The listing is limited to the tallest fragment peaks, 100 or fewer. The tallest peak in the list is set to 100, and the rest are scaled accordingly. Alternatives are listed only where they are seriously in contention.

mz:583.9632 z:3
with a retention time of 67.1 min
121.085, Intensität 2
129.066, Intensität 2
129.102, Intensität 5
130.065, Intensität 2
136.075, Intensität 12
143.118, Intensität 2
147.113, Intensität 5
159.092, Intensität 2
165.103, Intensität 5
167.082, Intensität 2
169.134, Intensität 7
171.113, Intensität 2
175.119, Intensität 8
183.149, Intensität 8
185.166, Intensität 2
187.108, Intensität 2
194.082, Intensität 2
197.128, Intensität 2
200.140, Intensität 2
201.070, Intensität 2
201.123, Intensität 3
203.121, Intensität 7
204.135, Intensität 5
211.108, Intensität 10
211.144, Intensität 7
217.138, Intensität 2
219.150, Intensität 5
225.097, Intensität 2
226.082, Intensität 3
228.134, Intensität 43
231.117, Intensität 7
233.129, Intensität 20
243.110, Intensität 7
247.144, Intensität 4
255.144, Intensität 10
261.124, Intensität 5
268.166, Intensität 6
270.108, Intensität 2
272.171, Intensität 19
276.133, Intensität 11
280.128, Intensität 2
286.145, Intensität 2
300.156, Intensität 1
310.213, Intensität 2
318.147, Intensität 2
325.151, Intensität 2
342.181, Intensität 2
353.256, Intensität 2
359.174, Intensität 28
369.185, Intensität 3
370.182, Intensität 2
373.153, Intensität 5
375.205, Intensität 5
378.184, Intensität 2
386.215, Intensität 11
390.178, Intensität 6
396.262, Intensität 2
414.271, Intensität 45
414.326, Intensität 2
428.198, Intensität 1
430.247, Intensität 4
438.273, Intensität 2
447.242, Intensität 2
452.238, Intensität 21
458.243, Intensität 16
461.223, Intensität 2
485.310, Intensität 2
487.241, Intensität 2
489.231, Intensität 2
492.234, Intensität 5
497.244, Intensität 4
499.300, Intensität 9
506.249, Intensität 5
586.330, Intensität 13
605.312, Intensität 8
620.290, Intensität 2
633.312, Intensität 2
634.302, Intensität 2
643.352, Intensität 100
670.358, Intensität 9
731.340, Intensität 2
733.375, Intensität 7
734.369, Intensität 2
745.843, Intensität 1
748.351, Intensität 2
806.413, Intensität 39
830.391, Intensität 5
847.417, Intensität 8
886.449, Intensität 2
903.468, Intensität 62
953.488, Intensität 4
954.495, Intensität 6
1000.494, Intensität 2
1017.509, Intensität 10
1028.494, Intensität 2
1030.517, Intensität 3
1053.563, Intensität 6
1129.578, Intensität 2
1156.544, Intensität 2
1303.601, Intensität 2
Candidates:
  VQMVFQNPYGSLNPR - 99%
PTMs: none | Mass error: +0.5 ppm | Share of listed intensity explained: 71% | Bond coverage: 13 of 14 | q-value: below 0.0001 | Source protein: ABC transporter related protein (Pden_1667, A1B2M0) | Location: 96-110 | Species: Paracoccus denitrificans | Residues whose order the peaks leave open: V1-Q2
Matched peaks: 136.08 [imm. Y] | 175.12 [y1] | 200.14 [a2] | 201.12 [int(SL)] | 203.12 [int(MV-CO)] | 211.11 [b2-NH3] | 219.15 [int(VF-CO)] | 228.13 [b2] | 231.12 [int(MV)] | 233.13 [int(PY-CO)] | 243.11 [int(QN)] | 247.14 [int(VF)] | 255.14 [y2-NH3] | 261.12 [int(PY)] | 272.17 [y2] | 276.13 [int(FQ)] | 318.15 [int(PYG)] | 359.17 [b3] | 369.19 [y3-NH3] | 375.21 [int(VFQ)] | 378.18 [int(MVF)] | 386.22 [y3] | 390.18 [int(FQN)] | 430.25 [a4] | 452.24 [y8++] | 458.24 [b4] | 499.30 [y4] | 586.33 [y5] | 605.31 [b5] | 643.35 [y6] | 733.38 [b6] | 806.41 [y7] | 830.39 [b7-NH3] | 847.42 [b7] | 886.45 [y8-NH3] | 903.47 [y8] | 1000.49 [y9-NH3] | 1017.51 [y9]

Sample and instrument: The origin of the sample is Paracoccus denitrificans SD1. Sample details: material: cells. Enzyme used for proteolysis: trypsin. Peptides were fragmented with HCD and the spectra were recorded on Orbitrap Exploris 480.